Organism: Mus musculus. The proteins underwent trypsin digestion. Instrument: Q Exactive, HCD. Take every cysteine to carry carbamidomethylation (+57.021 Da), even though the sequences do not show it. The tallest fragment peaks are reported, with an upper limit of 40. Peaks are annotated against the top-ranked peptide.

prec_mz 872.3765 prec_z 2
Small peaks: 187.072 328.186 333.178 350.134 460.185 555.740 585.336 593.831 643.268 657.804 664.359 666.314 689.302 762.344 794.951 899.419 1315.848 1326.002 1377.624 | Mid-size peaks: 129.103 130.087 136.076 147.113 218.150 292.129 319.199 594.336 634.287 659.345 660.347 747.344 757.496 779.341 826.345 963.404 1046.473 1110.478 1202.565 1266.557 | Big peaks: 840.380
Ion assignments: [(129.10, "y1-H2O"), (130.09, "y1-NH3"), (136.08, "imm. Y"), (147.11, "y1"), (187.07, "b2"), (218.15, "y2"), (292.13, "int. YQ"), (319.20, "y3"), (350.13, "b3"), (460.19, "b4-H2O"), (555.74, "y9++"), (634.29, "b6"), (666.31, "y6"), (689.30, "y12-NH3++"), (747.34, "y13-CH4SO++"), (762.34, "y7-CH4SO"), (779.34, "y13++"), (826.35, "y7"), (840.38, "parent-CH4SO++"), (963.40, "y8"), (1046.47, "y9-CH4SO"), (1110.48, "y9"), (1202.57, "y11-CH4SO"), (1266.56, "y11")]
Proposed peptide: GEYQGVFHCAM(+15.99)ETAK (prob. 99%)
Modifications: oxidation on M11
Chemical formula: C74H110N20O25S2
Intensity explained: 73%
Cleavages seen: 10 of 14
Protein: Mitochondrial dicarboxylate carrier (Slc25a10, Q9QZD8)
Neutral mass: 1742.738 Da
Order not fixed by the main ion series: G1-E2, G5-V6, A10-E12